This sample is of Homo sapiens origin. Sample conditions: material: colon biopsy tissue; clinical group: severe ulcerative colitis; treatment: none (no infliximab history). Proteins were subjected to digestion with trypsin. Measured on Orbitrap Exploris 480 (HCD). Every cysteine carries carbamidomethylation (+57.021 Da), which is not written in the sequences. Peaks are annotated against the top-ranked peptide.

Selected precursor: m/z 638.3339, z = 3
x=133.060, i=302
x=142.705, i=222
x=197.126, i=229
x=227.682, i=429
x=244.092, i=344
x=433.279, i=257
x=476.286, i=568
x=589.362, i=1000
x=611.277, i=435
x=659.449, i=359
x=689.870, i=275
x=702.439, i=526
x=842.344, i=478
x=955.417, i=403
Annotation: 244.09 is b2; 476.29 is y4; 589.36 is y5; 611.28 is b6; 702.44 is y6; 842.34 is b8; 955.42 is b9
Matches:
  DQGPNVCALQQILGTK[Carbamyl]K - 40%
Observed mass: 1911.980 Da